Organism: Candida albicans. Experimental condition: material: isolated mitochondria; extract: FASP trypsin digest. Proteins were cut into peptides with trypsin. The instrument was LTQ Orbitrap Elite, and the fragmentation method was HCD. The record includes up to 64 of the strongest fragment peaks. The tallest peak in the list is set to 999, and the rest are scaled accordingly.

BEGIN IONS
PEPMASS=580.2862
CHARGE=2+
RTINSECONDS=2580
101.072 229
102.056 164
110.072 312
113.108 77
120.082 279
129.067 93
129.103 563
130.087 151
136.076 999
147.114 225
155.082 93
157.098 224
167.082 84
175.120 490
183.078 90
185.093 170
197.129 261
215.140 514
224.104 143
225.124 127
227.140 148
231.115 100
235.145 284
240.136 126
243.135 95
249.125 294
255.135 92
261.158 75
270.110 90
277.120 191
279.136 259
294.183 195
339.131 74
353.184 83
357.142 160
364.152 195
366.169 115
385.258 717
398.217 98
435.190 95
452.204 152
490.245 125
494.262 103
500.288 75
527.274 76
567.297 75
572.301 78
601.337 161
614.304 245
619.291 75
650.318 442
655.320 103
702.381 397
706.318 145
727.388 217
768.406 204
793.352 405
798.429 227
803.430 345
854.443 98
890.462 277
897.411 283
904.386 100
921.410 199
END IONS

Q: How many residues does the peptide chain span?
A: Residues: 11.

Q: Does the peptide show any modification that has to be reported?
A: No modification to report.

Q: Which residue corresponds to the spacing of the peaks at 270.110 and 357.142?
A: Subtraction gives 87.032, which matches the residue mass of serine (S) (87.032).

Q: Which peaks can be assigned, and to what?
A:
* 175.120 = y1 +R
* 385.258 = y3 +PL
* 500.288 = y4 +D
* 601.337 = y5 +T
* 702.381 = y6 +T
* 803.430 = y7 +T
* 890.462 = y8 +S
* 494.262 = y9++ +P
* 270.110 = b3 +DGP
* 357.142 = b4 +S
* 339.131 = b4-H2O

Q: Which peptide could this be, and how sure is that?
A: DGPSTTTDPLR, 99%

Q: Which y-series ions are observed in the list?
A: y1, y3, y4, y5, y6, y7, y8 and y9.

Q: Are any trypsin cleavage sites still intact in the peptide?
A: No.

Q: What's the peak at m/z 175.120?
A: The m/z 175.120 peak is y1, meaning the last residue (R), charge 1+.